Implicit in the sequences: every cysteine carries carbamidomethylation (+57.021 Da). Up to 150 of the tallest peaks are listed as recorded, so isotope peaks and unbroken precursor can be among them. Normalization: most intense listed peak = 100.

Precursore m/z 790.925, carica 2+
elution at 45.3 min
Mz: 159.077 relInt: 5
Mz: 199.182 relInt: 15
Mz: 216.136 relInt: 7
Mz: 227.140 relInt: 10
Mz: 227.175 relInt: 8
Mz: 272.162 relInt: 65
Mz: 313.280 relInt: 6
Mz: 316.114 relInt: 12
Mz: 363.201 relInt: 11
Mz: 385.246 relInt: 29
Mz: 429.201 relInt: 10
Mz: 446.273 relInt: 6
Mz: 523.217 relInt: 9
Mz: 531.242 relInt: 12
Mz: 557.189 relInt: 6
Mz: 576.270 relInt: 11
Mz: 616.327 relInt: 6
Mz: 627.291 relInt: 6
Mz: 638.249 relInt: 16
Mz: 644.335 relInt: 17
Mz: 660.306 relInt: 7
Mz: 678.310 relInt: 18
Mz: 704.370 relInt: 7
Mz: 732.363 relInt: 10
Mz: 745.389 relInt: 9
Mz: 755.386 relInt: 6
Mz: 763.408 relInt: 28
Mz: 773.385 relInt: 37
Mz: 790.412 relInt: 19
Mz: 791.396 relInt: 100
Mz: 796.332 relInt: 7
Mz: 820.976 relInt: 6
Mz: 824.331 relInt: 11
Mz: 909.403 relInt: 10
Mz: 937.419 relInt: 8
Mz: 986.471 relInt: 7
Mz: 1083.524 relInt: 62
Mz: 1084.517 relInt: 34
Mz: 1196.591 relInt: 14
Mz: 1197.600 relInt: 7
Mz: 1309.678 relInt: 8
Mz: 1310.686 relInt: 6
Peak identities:
159.08  b_2
272.16  b_3
385.25  b_4
446.27  y_3
523.22  int PYFD
638.25  int PYFDD
824.33  int PYFDDW
986.47  y_7
1083.52  y_8
1196.59  y_9
1197.60  y_9 13C
1309.68  y_10
1310.69  y_10 13C
Peptide matches: {"SAIILPYFDDWIK": "99%"}
Modifications: none
Molecular formula: C78H113N15O20
Intensity explained: 36%
Bonds covered: 6 of 12
Neutral mass: 1579.835 Da
Order taken from the database: S1-A2, Y7-D10, W11-K13

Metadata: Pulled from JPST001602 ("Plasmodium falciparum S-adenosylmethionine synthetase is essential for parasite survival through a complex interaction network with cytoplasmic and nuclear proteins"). Recorded for this sample: organism: Plasmodium falciparum; strain: NF54; extract: streptavidin pull-down of biotinylated proteins; method: nanoLC-MS/MS Orbitrap Exploris 480 DDA positive mode. Proteolysis: trypsin. How were the ions fragmented? By HCD.